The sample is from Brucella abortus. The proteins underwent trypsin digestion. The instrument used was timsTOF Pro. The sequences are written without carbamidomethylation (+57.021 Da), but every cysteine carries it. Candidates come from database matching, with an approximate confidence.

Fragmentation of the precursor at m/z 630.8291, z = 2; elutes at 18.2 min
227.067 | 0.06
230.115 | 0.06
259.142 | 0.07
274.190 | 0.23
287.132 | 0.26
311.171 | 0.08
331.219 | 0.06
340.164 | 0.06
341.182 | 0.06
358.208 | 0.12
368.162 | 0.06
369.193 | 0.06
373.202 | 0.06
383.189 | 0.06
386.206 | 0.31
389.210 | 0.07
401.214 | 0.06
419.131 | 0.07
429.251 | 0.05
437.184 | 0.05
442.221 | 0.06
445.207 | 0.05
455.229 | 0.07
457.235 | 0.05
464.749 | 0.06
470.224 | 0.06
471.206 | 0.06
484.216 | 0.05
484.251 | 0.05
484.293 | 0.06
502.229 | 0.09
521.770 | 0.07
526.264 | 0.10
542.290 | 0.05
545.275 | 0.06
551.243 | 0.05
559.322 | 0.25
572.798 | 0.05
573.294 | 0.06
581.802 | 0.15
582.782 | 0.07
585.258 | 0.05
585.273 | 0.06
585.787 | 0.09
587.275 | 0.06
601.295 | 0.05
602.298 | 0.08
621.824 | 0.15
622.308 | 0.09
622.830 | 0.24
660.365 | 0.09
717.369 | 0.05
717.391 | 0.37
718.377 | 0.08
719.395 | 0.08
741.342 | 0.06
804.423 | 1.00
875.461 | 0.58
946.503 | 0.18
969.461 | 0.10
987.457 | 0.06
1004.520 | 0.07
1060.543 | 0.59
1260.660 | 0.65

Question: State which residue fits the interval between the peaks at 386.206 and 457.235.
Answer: The match is alanine (A): gap 71.029, residue mass 71.037.

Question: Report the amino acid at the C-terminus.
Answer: Arginine, written R.

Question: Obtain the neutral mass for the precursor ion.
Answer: With 1.00728 as the proton mass, (m/z − 1.00728) × 2 = 1259.644 Da.

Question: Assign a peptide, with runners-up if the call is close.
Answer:
  VTGGAASGTGIDVR | 99%

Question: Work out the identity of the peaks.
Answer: int AAS at 230.115, y2 at 274.190, a5 at 358.208, b5 at 386.206, y3 at 389.210, b6 at 457.235, y10-18^2+ at 464.749, y4-18 at 484.293, y12-18^2+ at 521.770, b7-18 at 526.264, y5-17 at 542.290, y5 at 559.322, b8 at 601.295, parent-18^2+ at 621.824, parent-17^2+ at 622.308, y6 at 660.365, y7 at 717.391, b10-18 at 741.342, y8 at 804.423, y9 at 875.461, y10 at 946.503, b12-18 at 969.461, b12 at 987.457, y12 at 1060.543, parent at 1260.660

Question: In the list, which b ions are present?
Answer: b5, b6, b8 and b12.

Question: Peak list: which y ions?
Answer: y2, y3, y5, y6, y7, y8, y9, y10 and y12.

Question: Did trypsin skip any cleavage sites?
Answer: No missed sites.